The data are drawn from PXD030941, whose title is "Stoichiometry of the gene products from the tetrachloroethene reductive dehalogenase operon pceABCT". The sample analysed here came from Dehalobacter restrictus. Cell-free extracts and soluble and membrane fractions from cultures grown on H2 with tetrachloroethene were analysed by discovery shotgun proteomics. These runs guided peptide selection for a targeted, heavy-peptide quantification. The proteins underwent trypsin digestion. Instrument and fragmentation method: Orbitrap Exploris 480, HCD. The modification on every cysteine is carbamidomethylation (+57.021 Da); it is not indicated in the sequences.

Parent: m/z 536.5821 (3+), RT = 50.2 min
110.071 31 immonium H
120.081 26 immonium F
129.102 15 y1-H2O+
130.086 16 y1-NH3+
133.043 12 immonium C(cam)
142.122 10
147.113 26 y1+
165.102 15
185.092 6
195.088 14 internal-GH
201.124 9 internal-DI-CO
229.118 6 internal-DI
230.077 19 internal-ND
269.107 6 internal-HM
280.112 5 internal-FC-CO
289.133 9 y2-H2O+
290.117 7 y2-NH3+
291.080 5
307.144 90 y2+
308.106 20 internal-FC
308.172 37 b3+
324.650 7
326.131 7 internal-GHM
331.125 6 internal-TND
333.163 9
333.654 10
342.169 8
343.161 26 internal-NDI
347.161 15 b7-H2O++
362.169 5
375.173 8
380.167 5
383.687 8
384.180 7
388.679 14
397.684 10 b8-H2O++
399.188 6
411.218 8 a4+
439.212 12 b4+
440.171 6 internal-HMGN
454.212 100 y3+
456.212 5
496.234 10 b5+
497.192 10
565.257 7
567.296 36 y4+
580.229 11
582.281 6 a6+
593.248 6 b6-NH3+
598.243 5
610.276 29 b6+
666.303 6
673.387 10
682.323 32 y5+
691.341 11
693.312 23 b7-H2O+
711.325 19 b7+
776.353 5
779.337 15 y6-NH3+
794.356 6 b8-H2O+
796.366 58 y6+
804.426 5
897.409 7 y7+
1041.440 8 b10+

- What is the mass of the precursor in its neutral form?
  The neutral mass is 1606.724 Da, from (m/z − 1.00728) × 3.

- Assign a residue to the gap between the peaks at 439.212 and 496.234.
  The step is 57.022; glycine (G) has residue mass 57.021 and matches it.

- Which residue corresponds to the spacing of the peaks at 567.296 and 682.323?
  gap=115.027; residue=aspartate (D); residue mass=115.027

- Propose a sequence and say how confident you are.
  {"LGHMGNTTNDIFCK": "firm, 99%"}

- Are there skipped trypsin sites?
  Missed cleavages: none.

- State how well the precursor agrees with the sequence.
  That is an error of +0.8 ppm, since the calculated m/z is 536.5817.